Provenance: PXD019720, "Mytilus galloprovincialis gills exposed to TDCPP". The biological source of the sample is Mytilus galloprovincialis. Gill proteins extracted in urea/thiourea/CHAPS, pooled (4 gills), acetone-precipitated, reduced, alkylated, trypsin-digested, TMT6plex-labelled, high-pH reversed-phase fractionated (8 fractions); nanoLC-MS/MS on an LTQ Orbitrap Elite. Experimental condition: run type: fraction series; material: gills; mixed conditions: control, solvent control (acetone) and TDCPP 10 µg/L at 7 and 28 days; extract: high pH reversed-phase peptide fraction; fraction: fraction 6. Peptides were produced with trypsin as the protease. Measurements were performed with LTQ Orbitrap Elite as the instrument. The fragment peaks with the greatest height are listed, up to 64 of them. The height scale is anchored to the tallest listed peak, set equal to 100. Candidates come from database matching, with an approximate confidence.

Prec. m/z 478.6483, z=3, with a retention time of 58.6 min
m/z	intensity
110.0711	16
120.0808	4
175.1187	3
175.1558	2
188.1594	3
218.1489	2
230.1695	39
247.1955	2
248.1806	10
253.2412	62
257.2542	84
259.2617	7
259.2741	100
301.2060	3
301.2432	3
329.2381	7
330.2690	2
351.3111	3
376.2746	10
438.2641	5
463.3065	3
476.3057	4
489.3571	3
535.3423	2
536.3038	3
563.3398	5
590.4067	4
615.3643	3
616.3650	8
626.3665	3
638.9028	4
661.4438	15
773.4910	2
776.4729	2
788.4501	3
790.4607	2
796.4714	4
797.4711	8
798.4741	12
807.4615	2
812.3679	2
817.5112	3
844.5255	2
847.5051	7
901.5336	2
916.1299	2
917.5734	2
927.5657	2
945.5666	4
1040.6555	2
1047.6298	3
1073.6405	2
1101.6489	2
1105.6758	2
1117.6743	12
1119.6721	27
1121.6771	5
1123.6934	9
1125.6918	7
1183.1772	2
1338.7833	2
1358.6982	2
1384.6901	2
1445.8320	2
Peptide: (tmt)-K(tmt)ADATIK(tmt) 0.90
Mods: a TMT 6/10/11-plex tag on the N-terminus, a TMT 6/10/11-plex tag on K1 and a TMT 6/10/11-plex tag on K7
Bonds covered: 6 of 6
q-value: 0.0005
Protein match: Contactin associated protein-like 2 (MGAL_10B003110, A0A8B6G025)
Organism: Mytilus galloprovincialis
Neutral mass: 1432.923 Da
Residues whose order the peaks leave open: none
Fragment ions: whole tag 230.1695 | y1 376.2746 | y2 489.3571 | y3 590.4067 | y4 661.4438 | b3 773.4910 | y5 776.4729 | b4 844.5255 | y6 847.5051 | a5 917.5734 | b5-H2O 927.5657 | b5 945.5666 | b6-H2O 1040.6555